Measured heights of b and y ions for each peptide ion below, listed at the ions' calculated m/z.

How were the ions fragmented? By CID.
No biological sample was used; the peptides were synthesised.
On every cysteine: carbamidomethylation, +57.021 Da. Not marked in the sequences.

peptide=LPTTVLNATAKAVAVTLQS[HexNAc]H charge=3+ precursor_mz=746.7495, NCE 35
640.882|999 b13++
863.970|689 y15++
725.935|589 b15++
913.505|539 y16++
958.484|519 y7
887.447|490 y6
788.378|460 y5
676.401|430 b14++
591.348|390 b12++
1014.552|370 y18++
714.888|350 y12++
1450.863|320 b15
776.459|260 b16++
1280.757|250 b13
512.308|210 b5
739.435|190 b7
964.028|180 y17++
982.557|170 b10
687.331|140 y4
810.472|130 b8
664.364|120 y11++
1128.589|120 y9
897.030|110 b18++
1063.079|110 y19++
1057.552|100 y8
446.188|90 y2
555.830|80 b11++
625.392|80 b6
1181.689|80 b12
413.239|70 b4
444.227|60 y6++
574.247|60 y3
1551.911|60 b16
1664.995|60 b17
344.169|50 y4++
628.846|50 y10++
1110.652|50 b11
1351.794|50 b14
1793.053|50 b18
312.192|40 b3
911.520|40 b9
479.746|30 y7++
529.280|30 y8++
1256.684|30 y10
1042.086|10 b19++

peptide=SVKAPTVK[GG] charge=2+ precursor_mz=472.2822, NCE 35
261.156|999 y1
683.409|789 b7
757.457|709 y6
629.362|470 y5
558.325|450 y4
386.240|370 b4
360.224|220 y2
187.108|160 b2
379.232|150 y6++
584.340|120 b6
315.203|90 b3
461.272|60 y3
428.766|50 y7++
483.293|30 b5
342.208|20 b7++

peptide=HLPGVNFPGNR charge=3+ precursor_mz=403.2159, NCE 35
383.206|999 b7++
443.236|999 y4
618.336|470 b6
222.122|450 y4++
346.183|190 y3
352.677|150 y6++
765.404|150 b7
295.656|120 y5++
504.293|120 b5
309.672|110 b6++
590.305|100 y5
252.650|60 b5++
431.732|50 b8++
175.119|40 y1
251.150|40 b2
405.224|10 b4
704.347|10 y6